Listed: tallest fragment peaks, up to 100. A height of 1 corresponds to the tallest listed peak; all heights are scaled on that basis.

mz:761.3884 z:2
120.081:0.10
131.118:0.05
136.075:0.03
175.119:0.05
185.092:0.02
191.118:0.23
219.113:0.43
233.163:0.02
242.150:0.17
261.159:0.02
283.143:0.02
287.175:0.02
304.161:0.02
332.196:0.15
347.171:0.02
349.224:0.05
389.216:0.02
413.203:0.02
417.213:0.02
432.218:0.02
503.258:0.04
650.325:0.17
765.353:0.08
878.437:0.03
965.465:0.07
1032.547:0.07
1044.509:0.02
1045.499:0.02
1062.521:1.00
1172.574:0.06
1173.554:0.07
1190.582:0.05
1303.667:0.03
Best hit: AFLQPSLDFAQER
Reliability: almost certain, 99%
PTMs: none | Species: Verticillium dahliae
Identified fragments: 175.119 (y1), 304.161 (y2), 432.218 (y3), 503.258 (y4), 650.325 (y5), 765.353 (y6), 878.437 (y7), 965.465 (y8), 1062.521 (y9), 1190.582 (y10), 1303.667 (y11), 219.113 (b2), 332.196 (b3), 1044.509 (y9-H2O), 1045.499 (y9-NH3), 1172.574 (y10-H2O), 1173.554 (y10-NH3), 191.118 (a2), 185.092 (internal-PS), 233.163 (internal-FL-CO), 242.150 (internal-LQ), 261.159 (internal-FL), 347.171 (internal-FAQ), 389.216 (internal-FLQ), 413.203 (internal-PSLD), 120.081 (imm F)

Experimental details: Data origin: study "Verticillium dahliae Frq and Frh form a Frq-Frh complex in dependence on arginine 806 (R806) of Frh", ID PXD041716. This sample is of Verticillium dahliae JR2 origin. Sample conditions: strain: JR2; material: mycelium; medium: simulated xylem medium; time: 2 days; extract: GFP pull-down eluate. The proteins underwent trypsin digestion. Spectrometer: Q Exactive HF. These are deconvoluted peaks, so an ion of higher charge, the precursor included, can appear at its 1+ m/z.